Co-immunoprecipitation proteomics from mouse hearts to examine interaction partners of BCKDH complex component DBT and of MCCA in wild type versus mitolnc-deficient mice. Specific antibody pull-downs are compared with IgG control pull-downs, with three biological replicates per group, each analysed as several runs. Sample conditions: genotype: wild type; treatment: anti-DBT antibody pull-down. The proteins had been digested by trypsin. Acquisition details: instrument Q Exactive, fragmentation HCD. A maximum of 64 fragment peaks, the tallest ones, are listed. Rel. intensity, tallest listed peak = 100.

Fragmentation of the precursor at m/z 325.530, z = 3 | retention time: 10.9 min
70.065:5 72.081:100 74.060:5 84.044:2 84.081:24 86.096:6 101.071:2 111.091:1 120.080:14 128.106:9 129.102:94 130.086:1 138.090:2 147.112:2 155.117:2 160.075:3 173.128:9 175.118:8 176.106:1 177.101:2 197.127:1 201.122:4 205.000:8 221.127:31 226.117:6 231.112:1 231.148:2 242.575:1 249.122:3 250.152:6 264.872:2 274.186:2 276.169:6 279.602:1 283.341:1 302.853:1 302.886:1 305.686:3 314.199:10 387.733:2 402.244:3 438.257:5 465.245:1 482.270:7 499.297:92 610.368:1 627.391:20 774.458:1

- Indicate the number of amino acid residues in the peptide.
  Number of residues: 8.

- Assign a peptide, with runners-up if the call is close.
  {"VTFKPQVR": "99%"}

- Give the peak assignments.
  70.065: imm P | 72.081: imm V | 74.060: imm T | 84.044: imm Q-NH3 | 84.081: imm K-NH3 | 101.071: imm Q | 120.080: imm F | 173.128: a2 | 175.118: y1 | 201.122: b2 | 221.127: int(TF-CO) | 226.117: int(PQ) | 231.112: int(TF-H2O) | 249.122: int(TF) | 250.152: y4 2+ | 274.186: y2 | 276.169: int(FK) | 305.686: y5-NH3 2+ | 314.199: y5 2+ | 387.733: y6 2+ | 402.244: y3 | 438.257: y7 2+ | 482.270: y4-NH3 | 499.297: y4 | 610.368: y5-NH3 | 627.391: y5 | 774.458: y6

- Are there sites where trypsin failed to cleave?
  Missed cleavages: none.

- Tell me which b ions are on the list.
  b2.